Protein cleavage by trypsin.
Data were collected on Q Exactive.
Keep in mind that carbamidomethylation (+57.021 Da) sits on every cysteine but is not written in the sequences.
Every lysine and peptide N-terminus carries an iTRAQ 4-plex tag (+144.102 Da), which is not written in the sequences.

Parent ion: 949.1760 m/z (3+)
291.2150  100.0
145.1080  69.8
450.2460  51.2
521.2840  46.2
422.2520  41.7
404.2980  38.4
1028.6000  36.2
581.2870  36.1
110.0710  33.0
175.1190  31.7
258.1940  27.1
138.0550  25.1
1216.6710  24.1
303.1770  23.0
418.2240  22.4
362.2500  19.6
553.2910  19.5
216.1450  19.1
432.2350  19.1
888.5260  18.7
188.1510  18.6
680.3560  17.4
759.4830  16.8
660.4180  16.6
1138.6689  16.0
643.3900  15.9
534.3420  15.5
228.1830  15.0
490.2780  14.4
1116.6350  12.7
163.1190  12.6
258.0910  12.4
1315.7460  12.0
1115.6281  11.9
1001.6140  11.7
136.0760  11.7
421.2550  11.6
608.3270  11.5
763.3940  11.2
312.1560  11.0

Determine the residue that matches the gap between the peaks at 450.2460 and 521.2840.
The gap equals 71.0380 and corresponds to alanine (A), which has a residue mass of 71.0371.

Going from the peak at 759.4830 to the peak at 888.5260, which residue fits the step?
gap=129.0430; residue=glutamate (E); residue mass=129.0426

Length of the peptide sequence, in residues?
The peptide is 21 residues long.

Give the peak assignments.
291.2150 → y1 +K
404.2980 → y2 +L
660.4180 → y4 +QQ
759.4830 → y5 +V
888.5260 → y6 +E
1001.6140 → y7 +L
1138.6689 → y8 +H
216.1450 → b1 +A
303.1770 → b2 +S
450.2460 → b3 +F
521.2840 → b4 +A
643.3900 → y4-NH3
432.2350 → b3-H2O
188.1510 → a1
422.2520 → a3
110.0710 → Imm-H
145.1080 → cleaved tag

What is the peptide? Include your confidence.
#1 ASFAPM[+15.9949]EDKLNQAHLEVQQLK 0.99

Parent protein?
Outer dense fiber protein 2 (Odf2, A3KGV1), residues 513 to 533.